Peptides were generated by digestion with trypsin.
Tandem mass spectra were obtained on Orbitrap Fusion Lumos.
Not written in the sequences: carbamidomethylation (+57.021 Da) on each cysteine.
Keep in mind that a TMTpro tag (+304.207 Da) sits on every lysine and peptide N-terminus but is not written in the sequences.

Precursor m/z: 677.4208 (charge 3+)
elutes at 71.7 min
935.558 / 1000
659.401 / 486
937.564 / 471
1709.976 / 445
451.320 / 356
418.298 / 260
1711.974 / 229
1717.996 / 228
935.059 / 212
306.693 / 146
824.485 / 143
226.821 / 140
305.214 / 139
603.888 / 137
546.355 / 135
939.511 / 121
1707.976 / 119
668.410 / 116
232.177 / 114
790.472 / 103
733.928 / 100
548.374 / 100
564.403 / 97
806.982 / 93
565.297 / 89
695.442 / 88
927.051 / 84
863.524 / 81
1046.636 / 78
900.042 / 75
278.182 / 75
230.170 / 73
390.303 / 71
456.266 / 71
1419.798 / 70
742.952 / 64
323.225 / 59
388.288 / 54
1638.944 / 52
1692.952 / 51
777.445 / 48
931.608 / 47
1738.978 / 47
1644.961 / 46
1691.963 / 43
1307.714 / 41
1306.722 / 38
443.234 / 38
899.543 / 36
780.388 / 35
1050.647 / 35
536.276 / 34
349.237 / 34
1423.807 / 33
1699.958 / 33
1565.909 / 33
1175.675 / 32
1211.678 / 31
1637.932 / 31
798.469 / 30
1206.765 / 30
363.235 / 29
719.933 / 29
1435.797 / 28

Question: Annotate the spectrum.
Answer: 451.320 y1 +K, 564.403 y2 +L, 695.442 y3 +M, 824.485 y4 +E, 939.511 y5 +D, 742.952 y7²⁺ +LK, 806.982 y8²⁺ +Q, 418.298 b1 +L, 546.355 b2 +Q, 1206.765 b5 +LKD, 603.888 b5²⁺, 668.410 b6²⁺ +E, 733.928 b7²⁺ +M, 790.472 b8²⁺ +L, 798.469 y8-NH3²⁺, 659.401 b6-H2O²⁺, 390.303 a1, 305.214 whole tag

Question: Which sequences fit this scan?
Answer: LQLKDEMLK
Match probability: 0.99
Lower-ranked matches: none

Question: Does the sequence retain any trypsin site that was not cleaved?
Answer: Cleavage did not occur after K4; the total is 1.

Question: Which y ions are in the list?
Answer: y1, y2, y3, y4, y5, y7 and y8.

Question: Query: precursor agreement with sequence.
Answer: Referenced to the computed m/z of 677.4215, the error is -1.1 ppm.